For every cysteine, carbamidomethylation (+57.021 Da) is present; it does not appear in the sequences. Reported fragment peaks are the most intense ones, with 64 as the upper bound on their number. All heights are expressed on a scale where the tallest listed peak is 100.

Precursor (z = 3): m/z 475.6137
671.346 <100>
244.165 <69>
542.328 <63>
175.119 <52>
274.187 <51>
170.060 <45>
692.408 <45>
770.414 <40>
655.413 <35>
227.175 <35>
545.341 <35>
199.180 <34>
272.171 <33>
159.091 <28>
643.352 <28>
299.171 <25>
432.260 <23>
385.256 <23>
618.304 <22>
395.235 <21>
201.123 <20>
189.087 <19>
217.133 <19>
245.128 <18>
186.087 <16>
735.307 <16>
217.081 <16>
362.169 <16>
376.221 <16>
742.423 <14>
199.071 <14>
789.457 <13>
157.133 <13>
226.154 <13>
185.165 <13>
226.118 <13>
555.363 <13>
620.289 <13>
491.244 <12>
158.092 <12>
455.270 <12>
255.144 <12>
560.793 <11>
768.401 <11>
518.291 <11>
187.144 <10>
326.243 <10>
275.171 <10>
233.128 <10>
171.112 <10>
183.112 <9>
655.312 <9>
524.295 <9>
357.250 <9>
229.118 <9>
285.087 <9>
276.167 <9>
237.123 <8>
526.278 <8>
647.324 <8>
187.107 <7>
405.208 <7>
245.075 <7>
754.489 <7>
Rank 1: GRGIASEVLGQLPK 90%
Modifications: none
Molecular formula: C62H109N19O19
Monoisotopic mass: 1423.8147 Da
Intensity explained: 32%
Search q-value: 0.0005
Taxon: Ruegeria pomeroyi
Stretches of unproven order: G1-A5, S6-E7, G10-Q11, P13-K14
Matched peaks:
671.346 <100> b7
244.165 <69> y2
542.328 <63> y5
175.119 <52> none
274.187 <51> none
170.060 <45> none
692.408 <45> none
770.414 <40> b8
655.413 <35> y6
227.175 <35> none
545.341 <35> none
199.180 <34> none
272.171 <33> none
159.091 <28> none
643.352 <28> a7
299.171 <25> int LGQ
432.260 <23> none
385.256 <23> none
618.304 <22> none
395.235 <21> none
201.123 <20> none
189.087 <19> none
217.133 <19> none
245.128 <18> none
186.087 <16> none
735.307 <16> none
217.081 <16> none
362.169 <16> none
376.221 <16> none
742.423 <14> a8
199.071 <14> none
789.457 <13> none
157.133 <13> none
226.154 <13> y2-H2O
185.165 <13> none
226.118 <13> none
555.363 <13> none
620.289 <13> none
491.244 <12> none
158.092 <12> none
455.270 <12> b5
255.144 <12> none
560.793 <11> none
768.401 <11> none
518.291 <11> none
187.144 <10> none
326.243 <10> none
275.171 <10> none
233.128 <10> none
171.112 <10> none
183.112 <9> none
655.312 <9> none
524.295 <9> b6-H2O
357.250 <9> y3
229.118 <9> none
285.087 <9> none
276.167 <9> none
237.123 <8> none
526.278 <8> b11-NH3++
647.324 <8> none
187.107 <7> none
405.208 <7> none
245.075 <7> none
754.489 <7> none
Another precursor seems to contribute: LIVFDVDEDTGAK [z=3] - b2 at 227.175, y3 at 275.171, b3 at 326.243, y4 at 376.221, y5 at 491.244, y6 at 620.289

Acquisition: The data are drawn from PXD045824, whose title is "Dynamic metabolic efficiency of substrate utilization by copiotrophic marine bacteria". The study's record names Alteromonas macleodii and Ruegeria pomeroyi DSS-3. Sample conditions: strain: DSS-3; material: cells; medium: acetate. Proteins were cut into peptides with trypsin. Acquisition instrument: Orbitrap Fusion.